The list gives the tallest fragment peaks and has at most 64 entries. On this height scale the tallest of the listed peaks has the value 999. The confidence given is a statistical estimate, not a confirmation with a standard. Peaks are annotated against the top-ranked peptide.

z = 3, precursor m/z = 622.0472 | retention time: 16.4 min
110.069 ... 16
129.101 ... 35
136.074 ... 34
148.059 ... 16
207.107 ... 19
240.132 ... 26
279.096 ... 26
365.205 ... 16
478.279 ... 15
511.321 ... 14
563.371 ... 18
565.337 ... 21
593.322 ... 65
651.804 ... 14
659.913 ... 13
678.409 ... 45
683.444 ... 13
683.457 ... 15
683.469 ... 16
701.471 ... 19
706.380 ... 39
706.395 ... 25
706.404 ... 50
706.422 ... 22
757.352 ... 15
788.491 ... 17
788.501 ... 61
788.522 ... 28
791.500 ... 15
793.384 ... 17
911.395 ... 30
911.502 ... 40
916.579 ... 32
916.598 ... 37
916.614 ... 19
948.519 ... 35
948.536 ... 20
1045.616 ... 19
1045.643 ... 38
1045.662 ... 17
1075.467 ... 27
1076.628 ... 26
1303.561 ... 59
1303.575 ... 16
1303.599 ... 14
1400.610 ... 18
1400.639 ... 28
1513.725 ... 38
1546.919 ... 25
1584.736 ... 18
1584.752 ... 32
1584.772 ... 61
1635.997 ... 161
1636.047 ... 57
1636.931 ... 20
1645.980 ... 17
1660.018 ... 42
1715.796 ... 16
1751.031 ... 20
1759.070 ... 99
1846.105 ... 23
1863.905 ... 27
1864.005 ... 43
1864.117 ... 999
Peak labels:
701.471	y6+
788.501	y7+
916.598	y8+
1045.643	y9+
1635.997	y14+
1751.031	y15+
593.322	b5+
706.395	b6+
948.519	b8+
1076.628	b9+
1546.919	b13+
1660.018	b14+
1759.070	b15+
683.457	y6-H2O+
678.409	a6+
1864.117	parent+
365.205	int ARH
110.069	Imm-H
Hits:
#1 LDARHLIEKSVRKIVS (confident)
Modifications: none | Elemental formula: C82H146N26O23 | Mass error: +7.7 ppm | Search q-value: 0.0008 | Protein match: Legumain (LGMN, Q99538) | Position in protein: 339-354 | Organism: Homo sapiens | Neutral mass: 1863.120 Da

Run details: Source organism: Homo sapiens. Recorded for this sample: run type: fraction series; strain: IHW09061; material: HLA-homozygous B lymphoblastoid cells; medium: RPMI with 15% fetal bovine serum and sodium pyruvate; extract: HLA-DQ-bound peptides (SPVL3 antibody affinity eluate); fraction: RP-HPLC fraction 21. No protease digestion was performed before the peptides were measured. Spectra from TripleTOF 5600.